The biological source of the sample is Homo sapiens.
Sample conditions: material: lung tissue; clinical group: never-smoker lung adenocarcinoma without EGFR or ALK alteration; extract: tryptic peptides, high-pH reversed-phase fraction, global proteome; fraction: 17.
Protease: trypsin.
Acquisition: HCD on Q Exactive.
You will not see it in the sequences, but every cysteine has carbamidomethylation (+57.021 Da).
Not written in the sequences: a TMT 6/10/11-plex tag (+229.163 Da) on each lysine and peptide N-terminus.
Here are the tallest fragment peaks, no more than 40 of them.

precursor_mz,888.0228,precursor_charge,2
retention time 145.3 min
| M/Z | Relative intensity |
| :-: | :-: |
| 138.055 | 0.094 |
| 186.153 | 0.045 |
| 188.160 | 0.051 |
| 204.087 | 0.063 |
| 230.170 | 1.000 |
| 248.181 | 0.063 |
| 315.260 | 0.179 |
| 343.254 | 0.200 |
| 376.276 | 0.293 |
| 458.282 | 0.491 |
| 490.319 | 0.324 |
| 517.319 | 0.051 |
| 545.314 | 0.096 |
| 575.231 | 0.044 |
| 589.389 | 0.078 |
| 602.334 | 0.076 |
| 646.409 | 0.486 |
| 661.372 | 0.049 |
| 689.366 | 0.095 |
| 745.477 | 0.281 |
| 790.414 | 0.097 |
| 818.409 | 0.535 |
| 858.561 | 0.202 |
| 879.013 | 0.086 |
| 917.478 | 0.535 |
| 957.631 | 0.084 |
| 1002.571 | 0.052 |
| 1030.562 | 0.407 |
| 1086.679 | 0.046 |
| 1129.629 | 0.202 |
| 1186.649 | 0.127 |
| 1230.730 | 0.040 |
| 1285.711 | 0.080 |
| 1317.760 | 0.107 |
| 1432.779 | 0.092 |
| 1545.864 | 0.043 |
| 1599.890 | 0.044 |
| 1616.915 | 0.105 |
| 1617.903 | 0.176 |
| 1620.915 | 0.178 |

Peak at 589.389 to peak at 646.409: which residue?
The difference is 57.020, which corresponds to glycine (G), residue mass 57.021.

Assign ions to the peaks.
230.170: tag ion | 917.478: b7 | 818.409: b6 | 458.282: b2 | 646.409: y4 | 1030.562: b8 | 490.319: y2 | 376.276: y1 | 745.477: y5 | 1129.629: b9 | 858.561: y6 | 343.254: b1 | 315.260: a1 | 1186.649: b10 | 1317.760: y11 | 790.414: a6 | 545.314: b3 | 689.366: b5 | 1432.779: y12 | 879.013: p-H2O++ | 957.631: y7 | 1285.711: b11 | 589.389: y3 | 602.334: b4 | 1002.571: a8 | 517.319: a3 | 661.372: a5 | 1086.679: y8 | 1230.730: y10

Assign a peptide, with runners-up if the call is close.
IDSGSEVIVGVNK (99%)

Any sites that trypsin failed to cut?
None were missed.

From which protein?
Methylmalonyl-CoA mutase, mitochondrial (MMUT, P22033), residues 479 to 491.

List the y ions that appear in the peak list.
y1, y2, y3, y4, y5, y6, y7, y8, y10, y11 and y12.